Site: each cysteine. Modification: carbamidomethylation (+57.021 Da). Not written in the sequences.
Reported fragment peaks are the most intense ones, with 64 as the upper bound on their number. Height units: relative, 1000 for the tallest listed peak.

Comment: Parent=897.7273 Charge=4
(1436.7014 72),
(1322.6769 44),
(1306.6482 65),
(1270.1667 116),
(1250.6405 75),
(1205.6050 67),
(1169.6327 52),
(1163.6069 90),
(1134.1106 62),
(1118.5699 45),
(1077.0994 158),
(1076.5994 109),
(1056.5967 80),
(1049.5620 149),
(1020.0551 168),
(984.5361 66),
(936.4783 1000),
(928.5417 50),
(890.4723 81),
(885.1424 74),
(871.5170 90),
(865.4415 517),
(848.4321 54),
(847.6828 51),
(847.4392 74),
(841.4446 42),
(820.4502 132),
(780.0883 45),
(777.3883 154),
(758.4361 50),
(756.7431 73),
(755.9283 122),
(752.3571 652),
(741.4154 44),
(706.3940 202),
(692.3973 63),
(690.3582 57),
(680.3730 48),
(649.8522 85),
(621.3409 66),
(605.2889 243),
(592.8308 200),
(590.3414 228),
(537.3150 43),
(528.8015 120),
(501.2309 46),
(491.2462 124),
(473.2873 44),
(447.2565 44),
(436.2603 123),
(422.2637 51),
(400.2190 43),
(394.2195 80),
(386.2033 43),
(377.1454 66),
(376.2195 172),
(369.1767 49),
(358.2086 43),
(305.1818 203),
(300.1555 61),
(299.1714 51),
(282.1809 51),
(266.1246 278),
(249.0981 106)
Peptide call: HQKPVPALGQQGGIVEKEAAIDASNIAIFNDATGK (high, 99%)
Modifications: none | Molecular formula: C157H255N45O51 | Theoretical neutral mass: 3586.8744 Da | Intensity explained: 85% | From protein: Large ribosomal subunit protein uL24 (rplX, B6EPT6) | Location: 45-79 | Neutral mass: 3586.880 Da
Fragment annotation: 249.0981 [b2-NH3], 266.1246 [b2], 282.1809 [internal PAL], 299.1714 [internal LGQ], 300.1555 [internal AID], 305.1818 [y3], 358.2086 [y4-H2O], 376.2195 [y4], 377.1454 [internal FND], 386.2033 [internal ASNI], 394.2195 [b3], 400.2190 [internal KEAA], 436.2603 [b8++], 491.2462 [y5], 528.8015 [b10++], 590.3414 [b5], 592.8308 [b11++], 605.2889 [y6], 621.3409 [b12++], 649.8522 [b13++], 680.3730 [b20+++], 706.3940 [b14++], 752.3571 [y7], 755.9283 [b15++], 758.4361 [b7], 780.0883 [b23+++], 820.4502 [b16++], 847.4392 [y8-H2O], 865.4415 [y8], 871.5170 [b8], 928.5417 [b9], 936.4783 [y9], 984.5361 [b19++], 1020.0551 [b20++], 1049.5620 [y10], 1056.5967 [b10], 1076.5994 [b21++], 1077.0994 [b21++ 13C], 1134.1106 [b22++], 1163.6069 [y11], 1169.6327 [b23++], 1250.6405 [y12], 1270.1667 [b25++], 1436.7014 [y14]

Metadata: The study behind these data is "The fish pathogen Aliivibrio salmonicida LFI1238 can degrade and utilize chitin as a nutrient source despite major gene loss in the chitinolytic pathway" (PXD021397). Source species: Aliivibrio salmonicida LFI1238. The sample: strain: LFI1238; medium: minimal medium with 1% beta-chitin as sole carbon source; time: mid-exponential phase. enzyme=trypsin. Precursors were fragmented using HCD; instrument: Q Exactive.